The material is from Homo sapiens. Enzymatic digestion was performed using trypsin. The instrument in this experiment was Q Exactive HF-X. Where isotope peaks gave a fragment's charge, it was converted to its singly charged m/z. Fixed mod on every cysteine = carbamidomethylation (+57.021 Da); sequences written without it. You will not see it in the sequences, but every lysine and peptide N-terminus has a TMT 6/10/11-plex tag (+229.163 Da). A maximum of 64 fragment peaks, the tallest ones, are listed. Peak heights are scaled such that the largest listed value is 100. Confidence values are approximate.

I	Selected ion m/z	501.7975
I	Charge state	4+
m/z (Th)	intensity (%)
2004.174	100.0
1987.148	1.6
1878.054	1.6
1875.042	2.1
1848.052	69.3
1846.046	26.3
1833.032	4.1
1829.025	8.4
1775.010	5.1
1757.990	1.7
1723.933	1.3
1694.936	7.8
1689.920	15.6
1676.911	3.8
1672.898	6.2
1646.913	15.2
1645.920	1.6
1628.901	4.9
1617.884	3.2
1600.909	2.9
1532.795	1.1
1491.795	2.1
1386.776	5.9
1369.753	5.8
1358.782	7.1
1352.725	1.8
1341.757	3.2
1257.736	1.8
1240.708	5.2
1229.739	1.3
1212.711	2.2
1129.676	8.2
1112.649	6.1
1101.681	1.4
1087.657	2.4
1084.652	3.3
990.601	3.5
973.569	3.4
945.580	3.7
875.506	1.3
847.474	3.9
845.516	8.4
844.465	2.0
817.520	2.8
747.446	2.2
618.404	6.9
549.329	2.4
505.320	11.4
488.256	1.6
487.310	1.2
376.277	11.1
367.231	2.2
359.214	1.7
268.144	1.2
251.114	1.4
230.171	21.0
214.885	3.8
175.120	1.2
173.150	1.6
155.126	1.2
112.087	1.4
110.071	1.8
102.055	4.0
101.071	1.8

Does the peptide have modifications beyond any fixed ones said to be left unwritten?
No, nothing to report.

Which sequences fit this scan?
EEKQRQELEK - 99%

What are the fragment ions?
101.071: Imm-Q; 102.055: Imm-E; 112.087: Imm-R-NH3; 230.171: whole tag; 359.214: b1; 376.277: y1; 487.310: y2-H2O; 488.256: b2; 505.320: y2; 549.329: y9 3+; 618.404: y3; 747.446: y4; 817.520: a3; 845.516: b3; 875.506: y5; 945.580: a4; 973.569: b4; 1101.681: a5; 1112.649: b5-NH3; 1129.676: b5; 1229.739: a6; 1240.708: b6-NH3; 1257.736: b6; 1358.782: a7; 1369.753: b7-NH3; 1386.776: b7; 1600.909: a9; 1628.901: b9; 2004.174: precursor

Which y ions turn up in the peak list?
y1, y2, y3, y4, y5 and y9.

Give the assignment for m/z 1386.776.
Assignment for m/z 1386.776: b7, i.e. the first 7 residues (EEKQRQE), charge 1+.